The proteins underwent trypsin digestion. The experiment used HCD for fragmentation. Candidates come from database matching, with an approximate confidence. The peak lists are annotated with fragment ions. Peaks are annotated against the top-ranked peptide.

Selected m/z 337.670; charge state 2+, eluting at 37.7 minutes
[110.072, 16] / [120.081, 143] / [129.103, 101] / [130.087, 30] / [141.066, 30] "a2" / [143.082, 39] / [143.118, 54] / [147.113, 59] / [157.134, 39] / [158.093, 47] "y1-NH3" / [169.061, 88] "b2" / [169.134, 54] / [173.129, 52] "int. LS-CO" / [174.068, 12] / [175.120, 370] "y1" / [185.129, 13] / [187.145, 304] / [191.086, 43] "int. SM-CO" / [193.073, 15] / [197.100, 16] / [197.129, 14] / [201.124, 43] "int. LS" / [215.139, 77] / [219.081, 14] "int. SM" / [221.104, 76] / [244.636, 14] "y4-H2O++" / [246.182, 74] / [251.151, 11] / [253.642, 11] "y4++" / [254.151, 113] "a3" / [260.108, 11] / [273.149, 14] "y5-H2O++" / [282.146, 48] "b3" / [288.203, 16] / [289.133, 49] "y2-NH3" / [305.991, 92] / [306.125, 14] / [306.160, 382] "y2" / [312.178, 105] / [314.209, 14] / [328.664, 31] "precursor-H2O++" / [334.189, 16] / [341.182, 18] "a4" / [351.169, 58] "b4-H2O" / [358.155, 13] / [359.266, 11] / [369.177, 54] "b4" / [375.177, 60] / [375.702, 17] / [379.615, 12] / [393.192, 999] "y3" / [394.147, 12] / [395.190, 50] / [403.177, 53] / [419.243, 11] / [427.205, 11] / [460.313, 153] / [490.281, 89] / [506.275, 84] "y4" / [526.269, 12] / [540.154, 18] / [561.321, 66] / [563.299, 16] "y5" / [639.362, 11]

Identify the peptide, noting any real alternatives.
- [Gln->pyro-Glu]-QGLSMR (confidence 98%)

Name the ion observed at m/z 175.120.
m/z 175.120 is assigned as y1, that is, the last residue (R), charge 1+.

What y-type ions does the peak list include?
y1, y2, y3, y4 and y5.

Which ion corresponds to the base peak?
The annotation at m/z 393.192 is y3, which stands for the last 3 residues (SMR), charge 1+.